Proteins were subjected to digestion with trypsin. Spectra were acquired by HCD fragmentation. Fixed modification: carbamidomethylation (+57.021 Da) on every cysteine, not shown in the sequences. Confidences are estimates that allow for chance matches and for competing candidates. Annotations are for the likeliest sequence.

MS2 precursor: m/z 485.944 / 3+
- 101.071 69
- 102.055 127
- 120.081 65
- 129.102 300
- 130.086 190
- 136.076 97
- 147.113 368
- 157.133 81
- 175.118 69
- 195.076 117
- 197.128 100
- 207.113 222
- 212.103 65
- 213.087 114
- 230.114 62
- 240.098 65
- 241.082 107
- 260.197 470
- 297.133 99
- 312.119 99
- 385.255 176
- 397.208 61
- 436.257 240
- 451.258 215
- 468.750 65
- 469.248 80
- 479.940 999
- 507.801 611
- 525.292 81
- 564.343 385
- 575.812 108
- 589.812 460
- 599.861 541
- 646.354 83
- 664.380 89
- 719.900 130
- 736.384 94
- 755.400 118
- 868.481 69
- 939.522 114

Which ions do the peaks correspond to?
* 147.11 = y1 +K
* 260.20 = y2 +L
* 451.26 = y7++
* 507.80 = y8++ +L
* 564.34 = y9++ +L
* 599.86 = y10++ +A
* 664.38 = y11++ +E
* 129.10 = y1-H2O
* 130.09 = y1-NH3
* 240.10 = b2-H2O
* 241.08 = b2-NH3
* 312.12 = b3-NH3
* 468.75 = b8-H2O++
* 525.29 = b9-H2O++
* 589.81 = b10-H2O++
* 646.35 = b11-H2O++
* 101.07 = a1
* 230.11 = a2
* 479.94 = precursor-H2O+++
* 102.06 = immonium E

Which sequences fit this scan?
QEALLRENLELK
Confidence: 99%